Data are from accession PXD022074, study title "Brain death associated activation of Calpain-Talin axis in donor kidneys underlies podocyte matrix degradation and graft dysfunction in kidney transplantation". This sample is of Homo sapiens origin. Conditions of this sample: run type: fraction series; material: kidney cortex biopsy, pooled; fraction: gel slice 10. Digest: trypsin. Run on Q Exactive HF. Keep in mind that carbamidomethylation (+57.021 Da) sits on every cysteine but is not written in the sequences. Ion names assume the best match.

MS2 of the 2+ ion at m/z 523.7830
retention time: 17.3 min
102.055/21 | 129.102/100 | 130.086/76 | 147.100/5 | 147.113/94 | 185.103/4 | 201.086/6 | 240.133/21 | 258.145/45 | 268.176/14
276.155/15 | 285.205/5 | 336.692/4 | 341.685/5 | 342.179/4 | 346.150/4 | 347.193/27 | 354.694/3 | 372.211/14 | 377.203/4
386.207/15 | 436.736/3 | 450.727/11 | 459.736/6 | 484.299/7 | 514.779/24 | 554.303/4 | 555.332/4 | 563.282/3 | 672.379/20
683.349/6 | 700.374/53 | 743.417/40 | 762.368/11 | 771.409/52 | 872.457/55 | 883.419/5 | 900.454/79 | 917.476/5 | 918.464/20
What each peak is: 147.113 [y(1) +K] | 276.155 [y(2) +E] | 347.193 [y(3) +A] | 762.368 [y(7)] | 918.464 [y(8) +R] | 459.736 [y(8)²⁺] | 285.205 [b(2) +KR] | 484.299 [b(4) +AQ] | 700.374 [b(6) +SE] | 771.409 [b(7) +A] | 386.207 [b(7)²⁺] | 900.454 [b(8) +E] | 450.727 [b(8)²⁺] | 129.102 [y(1)-H2O] | 130.086 [y(1)-NH3] | 258.145 [y(2)-H2O] | 268.176 [b(2)-NH3] | 554.303 [b(5)-NH3] | 683.349 [b(6)-NH3] | 341.685 [b(6)-H2O²⁺] | 342.179 [b(6)-NH3²⁺] | 377.203 [b(7)-H2O²⁺] | 883.419 [b(8)-NH3] | 672.379 [a(6)] | 743.417 [a(7)] | 872.457 [a(8)] | 514.779 [parent-H2O²⁺] | 201.086 [int. EA] | 102.055 [Imm-E]
Best candidate: KRAQSEAEK, 99%
Elemental formula: C42H75N15O16
Error: -0.2 ppm
Explained intensity: 92%
Cleavages seen: 6 of 8
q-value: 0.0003
Protein match: Moesin (MSN, P26038)
Residues: 380-388
Organism: Homo sapiens
Order not shown by the fragments: A3-Q4, S5-E6